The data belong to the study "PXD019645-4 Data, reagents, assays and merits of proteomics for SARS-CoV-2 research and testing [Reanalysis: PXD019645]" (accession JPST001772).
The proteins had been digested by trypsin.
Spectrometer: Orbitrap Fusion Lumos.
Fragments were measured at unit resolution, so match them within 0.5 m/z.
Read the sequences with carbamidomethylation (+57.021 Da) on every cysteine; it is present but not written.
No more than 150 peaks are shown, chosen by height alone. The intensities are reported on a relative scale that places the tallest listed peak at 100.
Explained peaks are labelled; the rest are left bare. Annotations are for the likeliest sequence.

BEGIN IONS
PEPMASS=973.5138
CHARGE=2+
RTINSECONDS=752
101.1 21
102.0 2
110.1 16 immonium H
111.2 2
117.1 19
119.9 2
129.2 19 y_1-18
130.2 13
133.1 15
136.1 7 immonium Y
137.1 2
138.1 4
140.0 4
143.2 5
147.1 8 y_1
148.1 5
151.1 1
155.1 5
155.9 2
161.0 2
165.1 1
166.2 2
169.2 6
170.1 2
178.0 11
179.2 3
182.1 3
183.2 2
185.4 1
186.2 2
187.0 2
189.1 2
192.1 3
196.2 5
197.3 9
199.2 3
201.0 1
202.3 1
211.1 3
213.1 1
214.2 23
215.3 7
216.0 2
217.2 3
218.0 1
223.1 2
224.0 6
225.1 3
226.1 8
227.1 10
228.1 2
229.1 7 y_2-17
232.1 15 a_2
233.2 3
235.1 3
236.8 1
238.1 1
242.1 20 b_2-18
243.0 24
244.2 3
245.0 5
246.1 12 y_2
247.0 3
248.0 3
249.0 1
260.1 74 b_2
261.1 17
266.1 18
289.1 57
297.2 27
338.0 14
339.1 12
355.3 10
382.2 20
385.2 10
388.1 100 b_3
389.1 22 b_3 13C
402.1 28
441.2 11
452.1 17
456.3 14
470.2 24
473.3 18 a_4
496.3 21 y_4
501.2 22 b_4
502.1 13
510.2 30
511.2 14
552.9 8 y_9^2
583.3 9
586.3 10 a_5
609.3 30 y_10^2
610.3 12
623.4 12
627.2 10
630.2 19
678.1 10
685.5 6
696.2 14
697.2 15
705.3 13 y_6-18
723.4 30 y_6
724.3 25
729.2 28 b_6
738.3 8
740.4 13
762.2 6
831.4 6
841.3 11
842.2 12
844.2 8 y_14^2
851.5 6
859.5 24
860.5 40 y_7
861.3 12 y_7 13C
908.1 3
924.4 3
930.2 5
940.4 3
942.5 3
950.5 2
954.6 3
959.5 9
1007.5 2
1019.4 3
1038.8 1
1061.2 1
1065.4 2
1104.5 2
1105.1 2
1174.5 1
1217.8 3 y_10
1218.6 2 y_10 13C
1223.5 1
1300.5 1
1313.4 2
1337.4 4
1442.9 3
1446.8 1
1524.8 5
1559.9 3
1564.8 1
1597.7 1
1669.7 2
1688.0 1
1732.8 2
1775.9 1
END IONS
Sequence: VCQILDIPFHQVSYVK (very strong)
Modifications: only the fixed ones; Formula: C90H140N22O24S; Calculated mass: 1945.0132 Da; Precursor error: -0.1 ppm; Explained intensity: 37%; Cleavages seen: 10 of 15; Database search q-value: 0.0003